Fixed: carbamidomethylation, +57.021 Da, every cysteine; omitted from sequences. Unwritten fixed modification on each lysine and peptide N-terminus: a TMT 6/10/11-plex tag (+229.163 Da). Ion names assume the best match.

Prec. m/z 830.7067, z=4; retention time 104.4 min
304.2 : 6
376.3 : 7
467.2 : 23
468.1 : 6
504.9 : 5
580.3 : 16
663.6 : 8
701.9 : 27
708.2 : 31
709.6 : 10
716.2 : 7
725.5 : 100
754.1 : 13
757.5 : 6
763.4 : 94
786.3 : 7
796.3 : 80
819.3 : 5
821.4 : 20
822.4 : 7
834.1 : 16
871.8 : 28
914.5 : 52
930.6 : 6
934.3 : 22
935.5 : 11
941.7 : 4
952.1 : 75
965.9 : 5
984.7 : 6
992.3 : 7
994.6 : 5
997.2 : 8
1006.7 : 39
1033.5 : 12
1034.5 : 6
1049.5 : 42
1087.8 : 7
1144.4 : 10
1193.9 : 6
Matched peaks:
- 304.2: y2
- 467.2: y3
- 580.3: y4
- 708.2: y5
- 821.4: y6
- 930.6: b15++
- 994.6: b16++
- 663.6: b16+++
- 701.9: b17+++
- 725.5: b18+++
- 834.1: b21+++
- 914.5: b23+++
- 952.1: b24+++
- 1049.5: b26+++
- 763.4: y19+++ or b19+++
- 796.3: y20+++ or b20+++
- 934.3: y7 or b7
- 1033.5: y8 or b8
- 1144.4: y19++ or b19++
- 468.1: y3 13C
- 822.4: y6 13C
Putative peptide: SLGVNPHVNHLYADLQDALVILQLYER
Assignment confidence: 99%
Other candidates: nothing close
Molecular formula: C148[13C]4H240N39[15N]O43; Monoisotopic mass: 3318.7928 Da; Error: +1.5 ppm; Intensity explained: 78%; Precursor neutral mass: 3318.798 Da; Residues the ladder does not order: S1-L15, L19-I21

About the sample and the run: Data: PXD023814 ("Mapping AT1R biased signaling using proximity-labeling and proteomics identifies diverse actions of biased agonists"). The sample is from Homo sapiens. Experimental condition: material: cells (streptavidin-enriched proximity-labeled proteins); genotype: doxycycline-inducible AT1R-APEX overexpression; extract: biotin-streptavidin enrichment; method: TMT multiplexed labeling, Orbitrap. Peptides were generated by digestion with trypsin. Dissociation method: CID. Fragment tolerance: 0.5 m/z.